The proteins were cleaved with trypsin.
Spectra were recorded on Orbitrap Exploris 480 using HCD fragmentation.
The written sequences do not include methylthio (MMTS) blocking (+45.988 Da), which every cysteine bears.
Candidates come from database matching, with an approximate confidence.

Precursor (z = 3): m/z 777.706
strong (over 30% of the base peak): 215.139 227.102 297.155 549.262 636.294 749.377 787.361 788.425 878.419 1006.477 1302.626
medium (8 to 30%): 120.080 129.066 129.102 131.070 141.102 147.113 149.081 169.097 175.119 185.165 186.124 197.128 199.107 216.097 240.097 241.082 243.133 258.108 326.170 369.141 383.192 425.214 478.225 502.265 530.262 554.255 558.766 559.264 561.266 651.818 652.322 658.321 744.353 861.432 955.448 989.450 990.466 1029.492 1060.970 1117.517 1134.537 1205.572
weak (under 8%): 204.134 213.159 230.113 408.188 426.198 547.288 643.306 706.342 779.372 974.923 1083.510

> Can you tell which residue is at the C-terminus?
Arginine, symbol R.

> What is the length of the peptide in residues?
21 amino acid residues.

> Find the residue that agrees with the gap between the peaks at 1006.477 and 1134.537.
Observed difference: 128.060. Matching residue: glutamine (Q). Residue mass: 128.059.

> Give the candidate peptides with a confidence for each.
#1 EIPEVGFQEPAQQEISASTDR (0.99)

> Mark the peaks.
120.08 -> imm F, 141.10 -> internal PA-CO, 169.10 -> internal PA, 175.12 -> y1, 199.11 -> internal PE-CO, 215.14 -> a2, 227.10 -> internal PE, 230.11 -> internal QE-CO, 240.10 -> internal QE-H2O, 243.13 -> b2, 258.11 -> internal QE, 297.16 -> internal PAQ, 326.17 -> internal PEV, 383.19 -> internal PEVG, 425.21 -> internal PAQQ, 426.20 -> internal QEPA, 478.23 -> y4, 530.26 -> internal PEVGF, 549.26 -> y5, 554.26 -> internal PAQQE, 558.77 -> y10-H2O++, 559.26 -> y10-NH3++, 636.29 -> y6, 643.31 -> y12-NH3++, 651.82 -> y12++, 652.32 -> y12++ iso1, 658.32 -> internal PEVGFQ, 749.38 -> y7, 878.42 -> y8, 989.45 -> y9-NH3, 1006.48 -> y9, 1029.49 -> b9, 1117.52 -> y10-NH3, 1134.54 -> y10, 1205.57 -> y11, 1302.63 -> y12